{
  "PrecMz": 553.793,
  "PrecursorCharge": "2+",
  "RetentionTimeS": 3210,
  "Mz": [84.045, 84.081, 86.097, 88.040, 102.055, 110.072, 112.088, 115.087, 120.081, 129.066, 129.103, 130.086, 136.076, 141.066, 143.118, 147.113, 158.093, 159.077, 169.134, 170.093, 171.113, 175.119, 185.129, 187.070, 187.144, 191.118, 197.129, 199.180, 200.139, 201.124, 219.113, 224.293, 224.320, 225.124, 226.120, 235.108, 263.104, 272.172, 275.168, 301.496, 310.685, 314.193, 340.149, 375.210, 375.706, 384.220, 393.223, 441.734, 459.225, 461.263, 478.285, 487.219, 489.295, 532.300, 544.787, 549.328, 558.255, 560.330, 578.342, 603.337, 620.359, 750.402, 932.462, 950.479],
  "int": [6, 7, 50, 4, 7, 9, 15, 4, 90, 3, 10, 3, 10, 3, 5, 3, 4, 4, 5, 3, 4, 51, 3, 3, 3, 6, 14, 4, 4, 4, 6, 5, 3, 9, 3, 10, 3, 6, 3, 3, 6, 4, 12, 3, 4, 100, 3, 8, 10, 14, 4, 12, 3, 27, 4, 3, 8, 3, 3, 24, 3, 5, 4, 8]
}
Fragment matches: {"y6++": 384.220, "imm. F": 120.081, "y1+": 175.119, "imm. L/I": 86.097, "y4-NH3+": 532.300, "y5-NH3+": 603.337, "imm. R-NH3": 112.088, "a2+": 197.129, "y3-NH3+": 461.263, "b3+": 340.149, "b4+": 487.219, "int(DF-CO)": 235.108, "a4+": 459.225, "b2+": 225.124, "b5+": 558.255, "y7++": 441.734, "a1+": 84.045, "y5++": 310.685, "int(FA)": 219.113, "int(FA-CO)": 191.118, "y6-NH3+": 750.402, "y2-NH3+": 314.193, "b8+": 932.462, "imm. D": 88.040, "y1-NH3+": 158.093, "y3+": 478.285, "precursor-H2O++": 544.787, "y6-NH3++": 375.706, "y5+": 620.359, "y4++": 275.168, "y4+": 549.328, "int(DF)": 263.104}
Candidates, best first:
1. [-17.0265]-QLDFAAFRR, very high, 99%
Modifications: cyclisation to pyroglutamate on the N-terminus
Calculated mass: 1105.5669 Da
Cleavages seen: 6 of 8
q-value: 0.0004
From protein: Serine hydroxymethyltransferase (glyA, A0ABY6IGY8)
Organism: Streptomyces peucetius

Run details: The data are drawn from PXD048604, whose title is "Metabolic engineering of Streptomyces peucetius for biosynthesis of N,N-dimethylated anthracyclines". The sample comes from Streptomyces peucetius subsp. caesius. Proteolysis: trypsin. Fragmentation was carried out by HCD, with Q Exactive HF as the instrument.